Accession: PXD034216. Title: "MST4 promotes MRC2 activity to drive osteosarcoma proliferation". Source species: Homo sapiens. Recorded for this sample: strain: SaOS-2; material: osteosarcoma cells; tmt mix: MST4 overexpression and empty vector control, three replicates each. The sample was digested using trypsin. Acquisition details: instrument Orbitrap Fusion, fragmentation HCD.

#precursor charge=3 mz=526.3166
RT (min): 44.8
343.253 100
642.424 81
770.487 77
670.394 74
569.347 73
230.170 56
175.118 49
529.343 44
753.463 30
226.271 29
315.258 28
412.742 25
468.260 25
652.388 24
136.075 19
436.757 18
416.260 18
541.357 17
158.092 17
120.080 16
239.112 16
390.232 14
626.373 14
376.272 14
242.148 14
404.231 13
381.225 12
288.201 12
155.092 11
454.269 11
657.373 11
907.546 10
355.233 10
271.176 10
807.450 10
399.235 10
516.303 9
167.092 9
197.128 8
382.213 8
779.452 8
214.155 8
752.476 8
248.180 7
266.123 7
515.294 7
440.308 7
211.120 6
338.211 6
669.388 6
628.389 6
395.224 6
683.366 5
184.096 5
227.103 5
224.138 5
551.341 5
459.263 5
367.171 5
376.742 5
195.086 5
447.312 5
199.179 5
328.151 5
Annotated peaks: y1 (175.12), y2 (288.20), y3 (416.26), y4 (529.34), y5 (642.42), y6 (770.49), y7 (907.55), b1 (343.25), b2 (440.31), b3 (569.35), b4 (670.39), b5 (807.45), b5(2+) (404.23), b6(2+) (468.26), y1-17 (158.09), y2-17 (271.18), y3-17 (399.24), y6-17 (753.46), b3-18 (551.34), b4-18 (652.39), b5-18(2+) (395.22), a1 (315.26), a3 (541.36), internal TH-28 (211.12), internal QL-28 (214.16), internal PE (227.10), internal TH (239.11), internal QL (242.15), internal HQ (266.12), internal PET (328.15), internal QLL (355.23), internal THQ (367.17), tag ion (230.17)
Best candidate: (tmt)-LPETHQLLQLR (prob. 0.99)
Modifications: a TMT 6/10/11-plex tag on the N-terminus | Formula: C68[13C]4H122N19[15N]O19 | Theoretical neutral mass: 1575.9300 Da | Precursor mass error: -1.3 ppm | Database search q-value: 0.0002 | Protein match: Heme A synthase COX15 (COX15, Q7KZN9) | Residues: 251-261 | Residues the ladder does not order: none